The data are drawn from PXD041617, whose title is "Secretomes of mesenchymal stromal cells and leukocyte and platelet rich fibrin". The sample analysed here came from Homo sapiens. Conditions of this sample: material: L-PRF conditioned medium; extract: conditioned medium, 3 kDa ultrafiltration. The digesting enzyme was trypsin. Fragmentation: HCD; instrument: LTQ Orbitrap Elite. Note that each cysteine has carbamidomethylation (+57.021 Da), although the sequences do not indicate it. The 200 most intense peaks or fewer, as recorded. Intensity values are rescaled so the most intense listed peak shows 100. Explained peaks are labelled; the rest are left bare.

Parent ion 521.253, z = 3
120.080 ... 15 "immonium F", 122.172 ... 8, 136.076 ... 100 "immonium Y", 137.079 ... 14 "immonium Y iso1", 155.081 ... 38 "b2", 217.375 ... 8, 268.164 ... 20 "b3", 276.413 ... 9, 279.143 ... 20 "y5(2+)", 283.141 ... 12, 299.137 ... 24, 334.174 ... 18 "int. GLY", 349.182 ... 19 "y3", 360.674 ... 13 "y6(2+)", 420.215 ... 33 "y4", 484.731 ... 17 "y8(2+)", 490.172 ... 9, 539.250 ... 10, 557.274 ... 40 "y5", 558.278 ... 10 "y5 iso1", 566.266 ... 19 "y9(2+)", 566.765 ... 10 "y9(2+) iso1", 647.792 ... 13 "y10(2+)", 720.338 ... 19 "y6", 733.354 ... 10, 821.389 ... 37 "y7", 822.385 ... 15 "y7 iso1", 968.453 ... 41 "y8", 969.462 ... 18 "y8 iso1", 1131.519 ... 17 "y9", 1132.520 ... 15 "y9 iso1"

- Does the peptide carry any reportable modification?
  No reportable modification.

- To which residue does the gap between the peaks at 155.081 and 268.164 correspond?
  Gap: 113.083 | Match: leucine or isoleucine (L/I) | Residue mass: 113.084

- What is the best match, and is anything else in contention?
  * PGLYYFTYHASSR: 0.99

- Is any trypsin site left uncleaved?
  No site was missed.

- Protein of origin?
  Complement C1q subcomponent subunit B (C1QB, P02746), residues 165 to 177.

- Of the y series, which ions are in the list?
  y3, y4, y5, y6, y7, y8, y9 and y10.